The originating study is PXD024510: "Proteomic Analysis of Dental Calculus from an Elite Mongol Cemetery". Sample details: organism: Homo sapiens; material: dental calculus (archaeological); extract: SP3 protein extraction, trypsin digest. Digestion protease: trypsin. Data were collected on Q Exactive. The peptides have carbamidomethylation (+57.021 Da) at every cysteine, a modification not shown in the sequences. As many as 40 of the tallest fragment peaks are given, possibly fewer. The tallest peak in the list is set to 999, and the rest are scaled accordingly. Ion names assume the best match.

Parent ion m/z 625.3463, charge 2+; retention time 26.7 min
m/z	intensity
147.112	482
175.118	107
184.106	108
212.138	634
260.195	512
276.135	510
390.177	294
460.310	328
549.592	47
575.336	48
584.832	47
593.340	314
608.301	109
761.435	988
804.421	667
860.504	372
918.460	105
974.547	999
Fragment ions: 147.112: y1, 212.138: b2-64, 260.195: y2, 276.135: b2, 390.177: b3, 460.310: y4, 575.336: y5, 593.340: prec-64^2, 761.435: y7, 860.504: y8, 974.547: y9
Proposed peptides:
  M(+15.99)KNVSVDTVLK: 99%
PTMs: oxidation on M1
Formula: C53H96N14O18S
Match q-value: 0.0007
Order not fixed by the main ion series: M1-K2, S5-V6, T8-V9